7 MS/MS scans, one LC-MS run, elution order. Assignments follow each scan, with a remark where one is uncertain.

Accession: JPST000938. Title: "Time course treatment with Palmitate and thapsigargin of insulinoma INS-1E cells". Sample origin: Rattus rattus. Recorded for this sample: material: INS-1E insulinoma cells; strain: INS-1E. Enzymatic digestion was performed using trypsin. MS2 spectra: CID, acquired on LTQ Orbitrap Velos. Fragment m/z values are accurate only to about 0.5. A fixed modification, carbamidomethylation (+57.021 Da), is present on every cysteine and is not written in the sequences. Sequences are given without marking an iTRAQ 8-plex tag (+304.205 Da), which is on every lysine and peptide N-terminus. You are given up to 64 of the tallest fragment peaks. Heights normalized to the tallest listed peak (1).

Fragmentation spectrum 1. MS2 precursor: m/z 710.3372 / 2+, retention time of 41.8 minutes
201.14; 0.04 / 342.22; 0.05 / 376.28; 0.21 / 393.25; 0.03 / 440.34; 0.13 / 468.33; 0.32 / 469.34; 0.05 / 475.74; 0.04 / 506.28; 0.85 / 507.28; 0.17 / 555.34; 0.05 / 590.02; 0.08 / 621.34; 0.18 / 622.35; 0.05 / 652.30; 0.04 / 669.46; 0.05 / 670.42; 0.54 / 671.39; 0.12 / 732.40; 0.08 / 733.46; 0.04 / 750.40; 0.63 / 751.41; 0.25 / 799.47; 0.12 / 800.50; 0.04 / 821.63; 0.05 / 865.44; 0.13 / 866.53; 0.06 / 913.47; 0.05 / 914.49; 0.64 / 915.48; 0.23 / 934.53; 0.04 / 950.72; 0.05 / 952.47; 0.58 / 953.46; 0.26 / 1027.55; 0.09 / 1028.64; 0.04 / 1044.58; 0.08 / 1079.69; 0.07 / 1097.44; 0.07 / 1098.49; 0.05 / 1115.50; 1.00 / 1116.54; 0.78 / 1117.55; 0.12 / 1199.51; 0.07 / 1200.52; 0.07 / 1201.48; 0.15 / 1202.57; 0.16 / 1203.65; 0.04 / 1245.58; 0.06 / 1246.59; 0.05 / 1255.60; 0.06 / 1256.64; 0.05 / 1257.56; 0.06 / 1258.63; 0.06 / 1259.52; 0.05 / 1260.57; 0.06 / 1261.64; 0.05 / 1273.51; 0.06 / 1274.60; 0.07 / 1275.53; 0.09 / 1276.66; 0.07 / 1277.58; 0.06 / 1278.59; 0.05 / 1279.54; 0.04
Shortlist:
#1 YSDEDIW[Dioxidation]R: highly likely
Explained intensity: 58%; Cleavages seen: 7 of 7; Measured neutral mass: 1418.660 Da
Marked peaks: 393.25 y2; 440.34 a1; 468.33 b1; 469.34 b1 13C; 506.28 y3; 507.28 y3 13C; 555.34 b2; 621.34 y4; 622.35 y4 13C; 652.30 b3-H2O; 670.42 b3; 671.39 b3 13C; 732.40 y5-H2O; 750.40 y5; 751.41 y5 13C; 799.47 b4; 800.50 b4 13C; 865.44 y6; 866.53 y6 13C; 914.49 b5; 915.48 b5 13C; 934.53 y7-H2O; 952.47 y7; 953.46 y7 13C; 1027.55 b6; 1028.64 b6 13C; 1245.58 b7; 1246.59 b7 13C

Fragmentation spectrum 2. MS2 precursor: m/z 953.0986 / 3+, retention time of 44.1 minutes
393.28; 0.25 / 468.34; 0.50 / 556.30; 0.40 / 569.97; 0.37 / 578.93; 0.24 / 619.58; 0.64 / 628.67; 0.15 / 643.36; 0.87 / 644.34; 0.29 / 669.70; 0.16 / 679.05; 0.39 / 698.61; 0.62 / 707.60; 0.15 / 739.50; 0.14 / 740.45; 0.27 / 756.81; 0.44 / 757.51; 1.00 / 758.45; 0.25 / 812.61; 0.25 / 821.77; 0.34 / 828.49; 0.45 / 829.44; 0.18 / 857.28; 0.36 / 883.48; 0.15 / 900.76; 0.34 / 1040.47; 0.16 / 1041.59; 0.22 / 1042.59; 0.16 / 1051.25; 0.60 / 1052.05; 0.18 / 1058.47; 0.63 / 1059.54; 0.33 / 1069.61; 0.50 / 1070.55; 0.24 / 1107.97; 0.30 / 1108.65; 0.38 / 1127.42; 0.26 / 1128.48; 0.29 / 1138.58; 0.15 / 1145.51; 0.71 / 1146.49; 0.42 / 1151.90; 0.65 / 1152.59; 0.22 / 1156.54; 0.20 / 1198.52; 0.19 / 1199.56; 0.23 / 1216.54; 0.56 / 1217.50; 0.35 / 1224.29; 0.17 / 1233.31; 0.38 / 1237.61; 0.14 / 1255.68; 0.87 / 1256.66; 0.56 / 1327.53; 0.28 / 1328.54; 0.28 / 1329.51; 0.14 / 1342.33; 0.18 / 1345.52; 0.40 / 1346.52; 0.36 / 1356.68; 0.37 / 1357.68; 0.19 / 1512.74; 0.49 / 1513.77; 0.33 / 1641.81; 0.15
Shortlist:
#1 YGSGSGQQSVTGVEASDDANSYW[Dioxidation]R: highly likely
Explained intensity: 81%; Cleavages seen: 16 of 23; Measured neutral mass: 2856.274 Da
Marked peaks: 393.28 y2; 468.34 b1; 556.30 y3; 578.93 b9 2+; 643.36 y4; 644.34 y4 13C; 698.61 b12-H2O 2+; 707.60 b12 2+; 740.45 y5-NH3; 756.81 b13 2+; 812.61 b14-H2O 2+; 821.77 b14 2+; 828.49 y6; 829.44 y6 13C; 857.28 b15 2+; 900.76 b16 2+; 1040.47 y8-H2O; 1041.59 a8; 1051.25 b19 2+; 1058.47 y8; 1059.54 y8 13C; 1069.61 b8; 1070.55 b8 13C; 1107.97 b20 2+; 1127.42 y9-H2O; 1128.48 y9-NH3; 1138.58 b9-H2O; 1145.51 y9; 1146.49 y9 13C; 1151.90 b21 2+; 1156.54 b9; 1198.52 y10-H2O; 1199.56 y10-NH3; 1216.54 y10; 1217.50 y10 13C; 1224.29 b22-H2O 2+; 1233.31 b22 2+; 1237.61 b10-H2O; 1255.68 b10; 1256.66 b10 13C; 1327.53 y11-H2O; 1328.54 y11-NH3; 1329.51 y11-NH3 13C; 1342.33 b23 2+; 1345.52 y11; 1346.52 y11 13C; 1356.68 b11; 1357.68 b11 13C; 1512.74 b13; 1513.77 b13 13C; 1641.81 b14

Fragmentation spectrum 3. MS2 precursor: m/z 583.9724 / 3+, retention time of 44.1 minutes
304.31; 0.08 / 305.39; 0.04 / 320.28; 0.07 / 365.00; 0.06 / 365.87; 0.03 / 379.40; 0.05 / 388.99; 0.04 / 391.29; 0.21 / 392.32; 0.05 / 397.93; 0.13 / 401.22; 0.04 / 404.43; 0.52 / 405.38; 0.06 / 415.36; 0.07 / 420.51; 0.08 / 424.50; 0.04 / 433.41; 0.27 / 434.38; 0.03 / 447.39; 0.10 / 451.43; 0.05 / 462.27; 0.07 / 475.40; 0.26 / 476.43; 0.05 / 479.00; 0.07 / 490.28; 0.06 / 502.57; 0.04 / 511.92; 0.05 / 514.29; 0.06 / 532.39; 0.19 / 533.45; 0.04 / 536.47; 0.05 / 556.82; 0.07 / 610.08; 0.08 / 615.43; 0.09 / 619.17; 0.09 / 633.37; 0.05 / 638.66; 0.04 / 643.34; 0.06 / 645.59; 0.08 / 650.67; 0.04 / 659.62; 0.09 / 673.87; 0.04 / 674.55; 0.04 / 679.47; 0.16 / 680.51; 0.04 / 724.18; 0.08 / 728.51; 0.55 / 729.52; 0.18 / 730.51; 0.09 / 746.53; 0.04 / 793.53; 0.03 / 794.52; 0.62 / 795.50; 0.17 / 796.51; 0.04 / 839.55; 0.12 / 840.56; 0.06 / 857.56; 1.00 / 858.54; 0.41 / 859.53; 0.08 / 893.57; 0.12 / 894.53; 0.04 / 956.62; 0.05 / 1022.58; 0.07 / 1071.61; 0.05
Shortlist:
#1 VAGM[Oxidation]DVELT[Dehydrated]VEER: about even
#2 VAGM[Oxidation]DVELTVE[Dehydrated]ER: less likely
Measured neutral mass: 1748.895 Da
Marked peaks (first sequence): 304.31 y2; 365.00 y6 2+; 397.93 b5 2+; 404.43 b1; 405.38 b1 13C; 415.36 y3-H2O; 433.41 y3; 434.38 y3 13C; 447.39 a2 or b6 2+; 475.40 b2; 476.43 b2 13C; 479.00 y8 2+; 511.92 b7 2+; 532.39 y4; 533.45 y4 13C; 536.47 y9 2+; 615.43 y5; 659.62 b10 2+; 679.47 b4; 680.51 b4 13C; 728.51 y6; 729.52 y6 13C; 794.52 b5; 795.50 b5 13C; 839.55 y7-H2O; 857.56 y7; 858.54 y7 13C; 893.57 b6; 894.53 b6 13C; 956.62 y8; 1022.58 b7; 1071.61 y9

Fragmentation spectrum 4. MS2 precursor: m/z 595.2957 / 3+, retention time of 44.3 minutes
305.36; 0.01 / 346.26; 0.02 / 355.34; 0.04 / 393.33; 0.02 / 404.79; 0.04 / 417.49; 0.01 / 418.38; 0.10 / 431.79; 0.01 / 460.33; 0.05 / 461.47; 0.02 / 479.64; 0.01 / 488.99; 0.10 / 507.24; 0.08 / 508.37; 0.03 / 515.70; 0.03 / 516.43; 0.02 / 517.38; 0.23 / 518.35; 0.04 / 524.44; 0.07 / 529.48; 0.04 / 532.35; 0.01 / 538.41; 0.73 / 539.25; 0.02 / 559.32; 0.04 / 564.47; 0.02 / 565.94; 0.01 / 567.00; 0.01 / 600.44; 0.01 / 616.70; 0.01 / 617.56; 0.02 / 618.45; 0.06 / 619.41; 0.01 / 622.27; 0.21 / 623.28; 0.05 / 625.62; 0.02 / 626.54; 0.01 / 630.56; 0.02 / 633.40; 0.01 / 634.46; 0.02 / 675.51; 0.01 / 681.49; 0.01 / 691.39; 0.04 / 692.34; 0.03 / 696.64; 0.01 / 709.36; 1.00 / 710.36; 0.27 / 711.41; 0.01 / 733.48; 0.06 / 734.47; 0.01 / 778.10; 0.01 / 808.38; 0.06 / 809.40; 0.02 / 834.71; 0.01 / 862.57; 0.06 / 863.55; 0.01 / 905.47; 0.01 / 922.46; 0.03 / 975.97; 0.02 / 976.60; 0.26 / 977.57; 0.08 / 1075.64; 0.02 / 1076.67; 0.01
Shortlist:
#1 LVTDENVSDNW[Dioxidation]R: highly likely
Explained intensity: 85%; Cleavages seen: 10 of 11; Measured neutral mass: 1782.865 Da
Marked peaks: 355.34 y5 2+; 393.33 y2; 404.79 y6 2+; 418.38 b1; 488.99 b6 2+; 507.24 y3; 508.37 y3 13C; 517.38 b2; 518.35 b2 13C; 529.48 b7-H2O 2+; 538.41 b7 2+; 618.45 b3; 619.41 b3 13C; 622.27 y4; 623.28 y4 13C; 691.39 y5-H2O; 709.36 y5; 710.36 y5 13C; 733.48 b4; 734.47 b4 13C; 808.38 y6; 809.40 y6 13C; 862.57 b5; 863.55 b5 13C; 922.46 y7; 976.60 b6; 977.57 b6 13C

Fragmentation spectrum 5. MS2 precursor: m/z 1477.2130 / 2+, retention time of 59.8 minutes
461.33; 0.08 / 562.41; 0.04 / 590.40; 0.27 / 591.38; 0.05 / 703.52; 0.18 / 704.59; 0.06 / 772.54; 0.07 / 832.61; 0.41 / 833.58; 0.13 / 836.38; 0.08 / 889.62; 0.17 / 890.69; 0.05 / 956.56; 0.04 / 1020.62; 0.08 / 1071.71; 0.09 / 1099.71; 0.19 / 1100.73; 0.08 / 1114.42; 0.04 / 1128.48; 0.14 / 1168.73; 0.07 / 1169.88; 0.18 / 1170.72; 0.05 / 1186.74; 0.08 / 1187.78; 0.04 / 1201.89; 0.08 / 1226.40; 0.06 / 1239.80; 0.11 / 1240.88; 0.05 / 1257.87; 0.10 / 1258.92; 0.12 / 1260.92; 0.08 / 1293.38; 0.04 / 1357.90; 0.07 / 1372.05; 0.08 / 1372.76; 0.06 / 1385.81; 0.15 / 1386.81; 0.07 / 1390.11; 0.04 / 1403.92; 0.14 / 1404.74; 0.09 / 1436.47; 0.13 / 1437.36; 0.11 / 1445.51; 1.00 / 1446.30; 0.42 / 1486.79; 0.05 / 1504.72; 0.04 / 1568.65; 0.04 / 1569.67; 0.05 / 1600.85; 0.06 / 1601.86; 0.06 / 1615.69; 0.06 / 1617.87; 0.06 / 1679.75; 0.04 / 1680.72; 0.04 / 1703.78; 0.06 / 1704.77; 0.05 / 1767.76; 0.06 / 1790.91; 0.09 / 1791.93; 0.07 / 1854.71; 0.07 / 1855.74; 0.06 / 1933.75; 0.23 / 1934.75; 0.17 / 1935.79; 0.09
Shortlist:
#1 GVEIEGPLSAQTNW[Dioxidation]DIAHM[Oxidation]ISGFE: more likely than not
Measured neutral mass: 2952.411 Da
Marked peaks: 461.33 b2; 562.41 a3; 590.40 b3; 591.38 b3 13C; 703.52 b4; 704.59 b4 13C; 832.61 b5; 833.58 b5 13C; 836.38 y7; 889.62 b6; 890.69 b6 13C; 1020.62 y9; 1071.71 a8; 1099.71 b8; 1100.73 b8 13C; 1128.48 b18 2+; 1168.73 b9-H2O; 1186.74 b9; 1187.78 b9 13C; 1239.80 b10-H2O; 1240.88 b10-H2O 13C; 1257.87 b10; 1357.90 a11; 1385.81 b11; 1386.81 b11 13C; 1403.92 b23 2+; 1486.79 b12; 1568.65 y13; 1569.67 y13 13C; 1600.85 b13; 1601.86 b13 13C; 1679.75 y14-NH3; 1680.72 y14-NH3 13C; 1767.76 y15; 1790.91 a14

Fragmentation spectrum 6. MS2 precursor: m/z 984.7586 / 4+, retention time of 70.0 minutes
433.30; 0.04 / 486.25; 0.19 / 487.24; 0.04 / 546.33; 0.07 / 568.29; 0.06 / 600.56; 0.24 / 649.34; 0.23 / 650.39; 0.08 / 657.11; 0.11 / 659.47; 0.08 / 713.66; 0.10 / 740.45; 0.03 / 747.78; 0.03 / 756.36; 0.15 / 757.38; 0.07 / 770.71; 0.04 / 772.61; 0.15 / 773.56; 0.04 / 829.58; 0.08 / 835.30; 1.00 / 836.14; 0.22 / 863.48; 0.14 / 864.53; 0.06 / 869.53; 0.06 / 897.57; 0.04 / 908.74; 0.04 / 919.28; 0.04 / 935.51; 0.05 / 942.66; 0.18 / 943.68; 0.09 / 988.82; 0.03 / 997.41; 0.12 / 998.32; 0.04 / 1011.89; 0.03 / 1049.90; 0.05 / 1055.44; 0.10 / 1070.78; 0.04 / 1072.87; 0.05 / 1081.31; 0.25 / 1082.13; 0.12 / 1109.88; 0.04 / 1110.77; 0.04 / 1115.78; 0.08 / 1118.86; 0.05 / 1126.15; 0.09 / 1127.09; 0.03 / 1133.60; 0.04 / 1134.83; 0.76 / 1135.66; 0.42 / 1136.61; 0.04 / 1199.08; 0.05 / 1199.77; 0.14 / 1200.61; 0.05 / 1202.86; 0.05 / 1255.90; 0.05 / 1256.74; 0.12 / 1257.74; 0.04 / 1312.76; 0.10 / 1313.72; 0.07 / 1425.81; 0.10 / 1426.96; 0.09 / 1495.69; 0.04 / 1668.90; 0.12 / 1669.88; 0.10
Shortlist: no reliable match
Measured neutral mass: 3935.005 Da

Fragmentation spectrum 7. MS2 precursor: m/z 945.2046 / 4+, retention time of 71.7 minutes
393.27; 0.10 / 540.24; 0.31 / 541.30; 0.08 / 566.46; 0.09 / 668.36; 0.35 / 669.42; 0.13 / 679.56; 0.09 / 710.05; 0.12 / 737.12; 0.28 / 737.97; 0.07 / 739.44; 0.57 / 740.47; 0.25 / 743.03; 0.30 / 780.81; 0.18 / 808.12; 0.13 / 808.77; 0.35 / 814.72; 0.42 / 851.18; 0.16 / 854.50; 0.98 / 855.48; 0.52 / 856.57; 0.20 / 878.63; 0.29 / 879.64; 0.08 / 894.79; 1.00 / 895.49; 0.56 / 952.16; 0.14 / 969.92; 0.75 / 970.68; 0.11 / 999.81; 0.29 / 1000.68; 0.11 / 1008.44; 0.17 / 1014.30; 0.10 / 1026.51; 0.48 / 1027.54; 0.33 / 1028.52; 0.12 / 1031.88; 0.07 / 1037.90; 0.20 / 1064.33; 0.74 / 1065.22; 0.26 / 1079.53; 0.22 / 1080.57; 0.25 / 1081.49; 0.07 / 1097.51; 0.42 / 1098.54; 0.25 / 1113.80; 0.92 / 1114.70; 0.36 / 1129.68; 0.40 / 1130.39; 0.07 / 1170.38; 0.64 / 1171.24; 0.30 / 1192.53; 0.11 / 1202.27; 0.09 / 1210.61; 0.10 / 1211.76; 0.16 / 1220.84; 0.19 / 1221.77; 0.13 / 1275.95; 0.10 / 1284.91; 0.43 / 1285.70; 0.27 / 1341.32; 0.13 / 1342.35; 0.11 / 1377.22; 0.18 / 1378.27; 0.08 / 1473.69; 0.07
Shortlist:
#1 SFCERFPEDGPELEEVLTQLATADAQFW[Dioxidation]R: highly likely
Explained intensity: 59%; Cleavages seen: 18 of 28; Measured neutral mass: 3776.789 Da
Marked peaks: 393.27 y2; 540.24 y3; 541.30 y3 13C; 566.46 b6 2+; 668.36 y4; 669.42 y4 13C; 679.56 b8 2+; 737.12 b9 2+; 739.44 y5; 740.47 y5 13C; 854.50 y6; 855.48 y6 13C; 878.63 b12 2+; 999.81 b14 2+; 1008.44 y8-H2O; 1026.51 y8; 1027.54 y8 13C; 1064.33 b15 2+; 1079.53 y9-H2O; 1080.57 y27 3+ or y9-NH3; 1097.51 y9; 1098.54 y9 13C; 1113.80 b16 2+; 1129.68 y28 3+; 1170.38 b17 2+; 1192.53 y10-H2O; 1202.27 y21-H2O 2+; 1210.61 y10; 1220.84 b18 2+; 1275.95 y22 2+ or b19-H2O 2+; 1284.91 b19 2+; 1341.32 b20 2+